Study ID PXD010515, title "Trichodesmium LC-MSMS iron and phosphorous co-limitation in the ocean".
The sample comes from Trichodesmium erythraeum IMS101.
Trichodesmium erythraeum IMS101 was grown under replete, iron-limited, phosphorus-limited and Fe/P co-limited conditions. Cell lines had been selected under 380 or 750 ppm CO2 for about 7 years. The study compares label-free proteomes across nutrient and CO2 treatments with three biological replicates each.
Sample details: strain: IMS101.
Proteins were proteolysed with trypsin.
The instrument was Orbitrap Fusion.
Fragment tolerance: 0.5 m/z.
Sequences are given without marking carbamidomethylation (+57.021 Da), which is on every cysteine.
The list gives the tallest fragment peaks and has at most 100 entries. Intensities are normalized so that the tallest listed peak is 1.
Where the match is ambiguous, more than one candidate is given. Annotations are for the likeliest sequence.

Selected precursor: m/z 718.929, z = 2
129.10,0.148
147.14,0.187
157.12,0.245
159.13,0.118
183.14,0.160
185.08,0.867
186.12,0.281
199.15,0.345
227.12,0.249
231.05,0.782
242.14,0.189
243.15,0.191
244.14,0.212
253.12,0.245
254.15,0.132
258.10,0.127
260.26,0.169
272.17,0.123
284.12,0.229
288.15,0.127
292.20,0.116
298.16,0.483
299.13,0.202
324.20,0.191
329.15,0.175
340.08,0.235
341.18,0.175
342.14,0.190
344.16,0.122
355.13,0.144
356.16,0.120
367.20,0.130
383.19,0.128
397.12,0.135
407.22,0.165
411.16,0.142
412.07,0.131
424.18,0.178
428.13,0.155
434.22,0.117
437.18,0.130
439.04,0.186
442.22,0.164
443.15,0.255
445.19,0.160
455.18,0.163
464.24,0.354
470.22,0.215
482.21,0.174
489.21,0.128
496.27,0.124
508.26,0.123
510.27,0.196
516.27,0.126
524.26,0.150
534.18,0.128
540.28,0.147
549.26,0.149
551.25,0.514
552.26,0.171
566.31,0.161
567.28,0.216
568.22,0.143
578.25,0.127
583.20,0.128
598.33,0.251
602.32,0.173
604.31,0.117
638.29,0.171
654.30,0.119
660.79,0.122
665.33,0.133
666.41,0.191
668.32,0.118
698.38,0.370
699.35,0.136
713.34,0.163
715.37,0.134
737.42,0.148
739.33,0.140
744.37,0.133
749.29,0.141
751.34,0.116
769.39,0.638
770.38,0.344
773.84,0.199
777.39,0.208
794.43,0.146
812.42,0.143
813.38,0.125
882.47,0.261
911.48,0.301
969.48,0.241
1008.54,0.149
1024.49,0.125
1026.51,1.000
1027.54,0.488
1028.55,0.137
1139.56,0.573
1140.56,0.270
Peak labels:
| m/z | ion |
|---|---|
| 147.14 | y1 +K |
| 260.26 | y2 +I |
| 407.22 | y3 +F |
| 464.24 | y4 +G |
| 551.25 | y5 +S |
| 698.38 | y6 +F |
| 769.39 | y7 +A |
| 882.47 | y8 +L |
| 969.48 | y9 +S |
| 1026.51 | y10 +G |
| 1139.56 | y11 +L |
| 185.08 | b2 +IA |
| 298.16 | b3 +I |
| 411.16 | b4 +L |
| 668.32 | b7 +GSL |
| 739.33 | b8 +A |
| 129.10 | y1-H2O |
| 242.14 | y2-H2O |
| 243.15 | y2-NH3 |
| 751.34 | y7-H2O |
| 1008.54 | y10-H2O |
| 157.12 | a2 |
| 552.26 | y5 isotope |
| 699.35 | y6 isotope |
| 770.38 | y7 isotope |
| 1027.54 | y10 isotope |
| 1140.56 | y11 isotope |
Top candidate: IAILGSLAFSGFIK (0.99)
Molecular formula: C70H113N15O17
Matched intensity: 41%
Bonds covered: 12 of 13
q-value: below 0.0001
Protein: Homoserine dehydrogenase (Tery_4567, Q10W31)
Precursor neutral mass: 1435.843 Da